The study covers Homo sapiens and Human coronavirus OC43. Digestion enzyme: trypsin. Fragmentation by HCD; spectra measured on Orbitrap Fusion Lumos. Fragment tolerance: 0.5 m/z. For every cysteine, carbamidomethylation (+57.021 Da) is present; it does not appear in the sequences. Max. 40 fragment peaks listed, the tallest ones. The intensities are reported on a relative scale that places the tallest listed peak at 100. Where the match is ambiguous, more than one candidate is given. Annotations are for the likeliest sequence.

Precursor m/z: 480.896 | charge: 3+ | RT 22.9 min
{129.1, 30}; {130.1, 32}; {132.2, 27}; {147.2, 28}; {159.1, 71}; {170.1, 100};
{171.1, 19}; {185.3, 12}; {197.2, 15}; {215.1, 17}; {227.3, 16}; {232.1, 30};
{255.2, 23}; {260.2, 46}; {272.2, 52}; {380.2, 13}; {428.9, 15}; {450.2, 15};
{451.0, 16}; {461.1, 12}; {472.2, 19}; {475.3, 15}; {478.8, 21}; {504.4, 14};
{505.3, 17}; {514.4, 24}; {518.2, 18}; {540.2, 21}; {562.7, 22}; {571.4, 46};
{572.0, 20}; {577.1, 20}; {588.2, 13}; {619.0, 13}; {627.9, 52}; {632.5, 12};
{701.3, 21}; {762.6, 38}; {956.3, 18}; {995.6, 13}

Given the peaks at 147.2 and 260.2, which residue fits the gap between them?
It works out to 113.0, which fits leucine or isoleucine (L/I) (residue mass 113.1).

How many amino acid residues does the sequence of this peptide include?
A total of 12 residues.

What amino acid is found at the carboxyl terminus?
Lysine (K)

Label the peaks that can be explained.
- imm(W), 159.1
- a2, 272.2
- y11++, 627.9
- y2, 260.2
- y10++, 571.4
- y6, 762.6
- y1-H2O, 129.1
- y1, 147.2
- y9++ or a5, 514.4
- y8++, 478.8
- y8, 956.3
- y9-H2O++, 505.3
- precursor-H2O+++, 475.3
- y7++, 450.2
- y4, 504.4
- y11-H2O++, 619.0

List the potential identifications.
WINAGHEEDELK, almost certain, 99%

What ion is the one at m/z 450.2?
That's y7++ at m/z 450.2, in other words the last 7 residues (HEEDELK), charge 2+.

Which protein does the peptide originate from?
MAP/microtubule affinity-regulating kinase 3 (MARK3, P27448, Homo sapiens), residues 306 to 317.